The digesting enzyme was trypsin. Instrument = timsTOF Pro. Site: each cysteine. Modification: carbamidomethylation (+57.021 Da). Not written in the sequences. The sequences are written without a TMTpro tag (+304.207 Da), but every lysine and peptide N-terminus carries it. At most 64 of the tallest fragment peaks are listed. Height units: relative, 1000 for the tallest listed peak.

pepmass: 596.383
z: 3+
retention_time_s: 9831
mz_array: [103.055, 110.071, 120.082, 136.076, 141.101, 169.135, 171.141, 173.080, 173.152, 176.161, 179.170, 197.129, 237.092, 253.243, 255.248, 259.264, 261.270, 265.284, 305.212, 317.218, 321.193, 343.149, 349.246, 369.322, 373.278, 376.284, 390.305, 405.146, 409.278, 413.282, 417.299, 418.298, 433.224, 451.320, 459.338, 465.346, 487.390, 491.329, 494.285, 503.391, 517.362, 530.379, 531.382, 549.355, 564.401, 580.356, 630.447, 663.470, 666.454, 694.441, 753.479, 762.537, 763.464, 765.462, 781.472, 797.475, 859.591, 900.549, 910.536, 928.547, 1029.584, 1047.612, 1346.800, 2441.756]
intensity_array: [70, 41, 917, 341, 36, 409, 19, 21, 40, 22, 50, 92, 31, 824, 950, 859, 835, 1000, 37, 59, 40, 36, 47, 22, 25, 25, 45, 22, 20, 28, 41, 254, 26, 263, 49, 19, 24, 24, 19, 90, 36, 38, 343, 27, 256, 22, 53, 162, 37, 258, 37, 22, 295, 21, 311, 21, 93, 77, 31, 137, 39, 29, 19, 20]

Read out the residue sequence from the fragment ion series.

Precursor neutral mass is 1786.127 Da (m/z 596.383, charge state 3+).

For the y series, read from the C-terminus and start from water plus a proton (19.018):
y1 451.320: +432.302 = K(+304.21)
y2 564.401: +113.081 = L/I
y3 663.470: +99.069 = V
y4 762.537: +99.067 = V
y5 859.591: +97.054 = P
From the last y ion up to MH+: 927.54 = a gap that this step does not resolve

The b series is read from the N-terminus and starts from a proton (1.007):
b1 418.298: +417.291 = L/I with the terminal +304.21
b2 531.382: +113.084 = L/I
b3 694.441: +163.059 = Y
b4 781.472: +87.031 = S
b5 928.547: +147.075 = F

The match is the peptide LLYSFPVVIK. Its calculated mass is 1786.125 Da. Caveat: nothing in these steps tells L from I.

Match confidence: 0.99
Labelled peaks:
ion	m/z
y1	451.320
y2	564.401
y3	663.470
y4	762.537
y5	859.591
b1	418.298
b2	531.382
b3	694.441
b4	781.472
b5	928.547
b4-H2O	763.464
b5-H2O	910.536
a1	390.305
a2	503.391
a3	666.454
a4	753.479
a5	900.549
int(PVVI)	409.278
imm. F	120.082
imm. Y	136.076
tag ion	305.212